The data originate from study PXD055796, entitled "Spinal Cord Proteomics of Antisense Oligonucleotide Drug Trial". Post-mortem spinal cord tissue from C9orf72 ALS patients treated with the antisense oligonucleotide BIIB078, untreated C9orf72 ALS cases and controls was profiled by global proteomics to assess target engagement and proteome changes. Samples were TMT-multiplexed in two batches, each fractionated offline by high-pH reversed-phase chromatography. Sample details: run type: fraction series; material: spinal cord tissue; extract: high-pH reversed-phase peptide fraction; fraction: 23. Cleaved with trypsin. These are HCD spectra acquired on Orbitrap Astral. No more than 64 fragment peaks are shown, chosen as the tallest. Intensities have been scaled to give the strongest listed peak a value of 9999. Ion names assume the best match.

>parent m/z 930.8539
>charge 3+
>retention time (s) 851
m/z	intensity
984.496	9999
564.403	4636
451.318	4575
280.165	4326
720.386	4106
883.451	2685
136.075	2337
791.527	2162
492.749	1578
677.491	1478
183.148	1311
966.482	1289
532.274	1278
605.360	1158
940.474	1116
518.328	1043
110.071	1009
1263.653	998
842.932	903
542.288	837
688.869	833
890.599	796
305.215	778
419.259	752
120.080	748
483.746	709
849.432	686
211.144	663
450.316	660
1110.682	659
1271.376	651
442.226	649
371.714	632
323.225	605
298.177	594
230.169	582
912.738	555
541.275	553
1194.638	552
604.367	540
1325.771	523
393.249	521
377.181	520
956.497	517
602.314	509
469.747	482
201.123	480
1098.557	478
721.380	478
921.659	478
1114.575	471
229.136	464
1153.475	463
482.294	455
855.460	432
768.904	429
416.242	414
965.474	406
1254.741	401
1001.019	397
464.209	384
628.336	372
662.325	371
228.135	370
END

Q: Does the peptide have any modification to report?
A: Yes, the peptide is modified: a TMTpro tag on the N-terminus and a TMTpro tag on K21.

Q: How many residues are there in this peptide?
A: The peptide has 21 residues.

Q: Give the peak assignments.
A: 451.318 y1 +K(+304.21), 564.403 y2 +I, 677.491 y3 +I, 791.527 y4 +N, 890.599 y5 +V, 1110.682 y7 +GY, 1254.741 y9 +SG, 1325.771 y10 +A, 419.259 b1 +(+304.21)-N, 518.328 b2 +V, 605.360 b3 +S, 720.386 b4 +D, 883.451 b5 +Y, 984.496 b6 +T, 1194.638 b8 +PL, 966.482 b6-H2O, 1263.653 b9-H2O, 855.460 a5, 956.497 a6, 183.148 internal PL-CO, 201.123 internal LS, 211.144 internal PL, 228.135 internal NI, 280.165 internal PLS-H2O, 298.177 internal PLS, 377.181 internal YVN, 136.075 Y immonium, 305.215 cleaved tag

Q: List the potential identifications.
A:
1. (+304.21)-NVSDYTPLSLAASGGYVNIIK(+304.21)	0.99

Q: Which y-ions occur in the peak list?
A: y1, y2, y3, y4, y5, y7, y9 and y10.

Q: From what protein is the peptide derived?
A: Ankyrin repeat and KH domain-containing protein 1 (ANKHD1, Q8IWZ3), residues 1152 to 1172 (shared; other genes: 1).

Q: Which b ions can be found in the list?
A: b1, b2, b3, b4, b5, b6 and b8.

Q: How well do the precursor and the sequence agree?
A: The m/z should be 930.8560 in theory, so the error is -2.2 ppm.